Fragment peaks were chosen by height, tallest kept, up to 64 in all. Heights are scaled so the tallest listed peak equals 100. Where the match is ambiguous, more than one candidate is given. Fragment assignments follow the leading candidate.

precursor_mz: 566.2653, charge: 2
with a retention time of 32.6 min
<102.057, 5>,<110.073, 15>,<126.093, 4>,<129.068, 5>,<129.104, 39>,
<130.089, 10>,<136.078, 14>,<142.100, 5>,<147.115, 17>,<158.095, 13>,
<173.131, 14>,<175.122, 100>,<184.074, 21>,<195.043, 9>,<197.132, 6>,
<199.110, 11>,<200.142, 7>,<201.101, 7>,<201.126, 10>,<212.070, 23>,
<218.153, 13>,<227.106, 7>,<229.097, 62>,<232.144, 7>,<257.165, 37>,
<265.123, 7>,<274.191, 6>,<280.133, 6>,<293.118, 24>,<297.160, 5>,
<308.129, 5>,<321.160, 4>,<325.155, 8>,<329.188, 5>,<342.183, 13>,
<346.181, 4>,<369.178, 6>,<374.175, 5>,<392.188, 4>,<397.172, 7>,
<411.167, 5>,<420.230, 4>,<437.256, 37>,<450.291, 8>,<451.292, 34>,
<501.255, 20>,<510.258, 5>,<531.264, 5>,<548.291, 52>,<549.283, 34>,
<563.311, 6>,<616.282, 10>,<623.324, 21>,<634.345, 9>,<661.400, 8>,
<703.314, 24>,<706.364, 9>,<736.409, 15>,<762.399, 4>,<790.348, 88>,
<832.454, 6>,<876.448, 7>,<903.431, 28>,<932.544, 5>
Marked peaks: 175.122 = y1, 501.255 = y3, 616.282 = y4, 703.314 = y5, 790.348 = y6, 903.431 = y7, 229.097 = b2, 342.183 = b3, 158.095 = y1-NH3, 321.160 = y2-NH3, 212.070 = b2-NH3, 325.155 = b3-NH3, 201.101 = a2, 173.131 = internal IS-CO, 201.126 = internal IS, 136.078 = imm. Y
ID: NNISSDYYR
Confidence in the match: 99%
PTMs: none
Chemical formula: C48H70N14O18
Monoisotopic mass: 1130.4993 Da
Backbone bonds with an ion: 6 of 8
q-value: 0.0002
Protein: Putative lipoprotein (yerH, A0A1D2KNC1)
Protein positions: 45-53
Measured neutral mass: 1130.516 Da
Residues the ladder does not order: none
Further peaks fit a co-eluting peptide: MGAHIYVEGR [z=2] - 232.144 = y2, 397.172 = b4, 510.258 = b5, 623.324 = y5, 736.409 = y6

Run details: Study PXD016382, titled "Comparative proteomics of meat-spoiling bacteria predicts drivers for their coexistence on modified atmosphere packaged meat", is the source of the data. The sample: material: bacterial cells; medium: meat simulation medium; time: exponential growth phase. Digestion was done with trypsin. The measurements used Q Exactive HF-X as the mass spectrometer and HCD for fragmentation.